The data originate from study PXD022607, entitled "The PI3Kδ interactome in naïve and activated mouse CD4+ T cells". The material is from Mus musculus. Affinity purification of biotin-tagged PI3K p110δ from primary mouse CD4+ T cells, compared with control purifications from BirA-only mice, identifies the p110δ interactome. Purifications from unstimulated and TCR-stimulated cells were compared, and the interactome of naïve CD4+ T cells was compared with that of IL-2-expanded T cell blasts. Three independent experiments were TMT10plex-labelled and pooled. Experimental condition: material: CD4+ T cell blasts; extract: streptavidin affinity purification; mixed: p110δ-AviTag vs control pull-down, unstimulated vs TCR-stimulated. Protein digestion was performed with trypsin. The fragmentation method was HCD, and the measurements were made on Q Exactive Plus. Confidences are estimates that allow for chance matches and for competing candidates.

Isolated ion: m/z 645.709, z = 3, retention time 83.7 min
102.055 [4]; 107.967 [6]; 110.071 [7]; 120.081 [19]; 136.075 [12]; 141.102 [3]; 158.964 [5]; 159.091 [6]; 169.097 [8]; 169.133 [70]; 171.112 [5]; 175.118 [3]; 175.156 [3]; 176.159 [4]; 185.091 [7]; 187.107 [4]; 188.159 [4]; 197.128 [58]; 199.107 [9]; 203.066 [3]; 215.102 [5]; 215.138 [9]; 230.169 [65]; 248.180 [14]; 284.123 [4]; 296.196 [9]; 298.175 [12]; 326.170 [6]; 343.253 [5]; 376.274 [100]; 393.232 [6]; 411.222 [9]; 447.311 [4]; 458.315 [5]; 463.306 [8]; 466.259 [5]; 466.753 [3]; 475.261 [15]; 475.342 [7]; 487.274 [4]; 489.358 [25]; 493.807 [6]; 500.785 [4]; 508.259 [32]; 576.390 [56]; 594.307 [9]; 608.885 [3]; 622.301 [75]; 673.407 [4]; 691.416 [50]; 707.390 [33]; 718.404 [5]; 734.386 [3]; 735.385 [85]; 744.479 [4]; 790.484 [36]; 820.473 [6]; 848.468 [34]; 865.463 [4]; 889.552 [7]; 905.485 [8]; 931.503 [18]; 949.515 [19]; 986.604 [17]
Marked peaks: 376.274 (y1); 489.358 (y2); 576.390 (y3); 691.416 (y4); 790.484 (y5); 889.552 (y6); 986.604 (y7); 493.807 (y7(2+)); 393.232 (b1); 508.259 (b2); 622.301 (b3); 735.385 (b4); 848.468 (b5); 949.515 (b6); 673.407 (y4-H2O); 931.503 (b6-H2O); 594.307 (a3); 707.390 (a4); 820.473 (a5); 169.133 (internal PV-CO); 171.112 (internal TP-CO); 187.107 (internal VD-CO); 197.128 (internal PV); 199.107 (internal TP); 203.066 (internal DS); 215.102 (internal VD); 215.138 (internal IT); 296.196 (internal PVV); 298.175 (internal TPV); 411.222 (internal PVVD); 136.075 (imm. Y); 230.169 (whole tag)
Leading candidate: (tmt)-YDNLITPVVDSLK(tmt)
Est. probability: 0.99
Mods: a TMT 6/10/11-plex tag on the N-terminus and a TMT 6/10/11-plex tag on K13; Chemical formula: C83[13C]8H149N17[15N]2O26; Bond coverage: 12 of 12; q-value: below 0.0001; Precursor neutral mass: 1934.105 Da